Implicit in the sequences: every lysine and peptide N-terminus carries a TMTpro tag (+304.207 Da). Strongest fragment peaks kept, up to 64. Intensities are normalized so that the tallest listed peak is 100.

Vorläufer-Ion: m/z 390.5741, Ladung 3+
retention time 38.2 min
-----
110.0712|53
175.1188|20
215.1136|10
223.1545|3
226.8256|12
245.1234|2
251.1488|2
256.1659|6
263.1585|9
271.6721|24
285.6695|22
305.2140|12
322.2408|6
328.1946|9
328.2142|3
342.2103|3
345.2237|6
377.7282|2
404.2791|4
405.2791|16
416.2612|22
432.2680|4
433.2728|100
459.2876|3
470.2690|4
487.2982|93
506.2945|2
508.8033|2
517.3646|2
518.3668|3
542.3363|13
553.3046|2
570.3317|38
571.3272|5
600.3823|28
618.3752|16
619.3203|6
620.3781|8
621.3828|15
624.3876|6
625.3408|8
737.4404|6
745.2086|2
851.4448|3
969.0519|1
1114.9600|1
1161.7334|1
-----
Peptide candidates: {"QHIAALGR": "99%"}
Modifications: only the fixed ones | Mass error: +0.3 ppm | Matched intensity: 76% | Cleavages seen: 6 of 7 | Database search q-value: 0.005 | Stretches of unproven order: L6-G7
Identified fragments: y1+ 175.1188, y3+ 345.2237, y4+ 416.2612, y5+ 487.2982, y6+ 600.3823, y7+ 737.4404, b1+ 433.2728, b2+ 570.3317, b2++ 285.6695, b3++ 342.2103, b4++ 377.7282, y2-NH3+ 215.1136, y3-NH3+ 328.1946, y5-NH3+ 470.2690, b2-NH3+ 553.3046, a1+ 405.2791, a2+ 542.3363, HI-CO internal 223.1545, HI internal 251.1488, IAA internal 256.1659, immonium H 110.0712, whole tag 305.2140

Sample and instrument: For digestion, trypsin was used. The mass spectrometer was Orbitrap Fusion Lumos.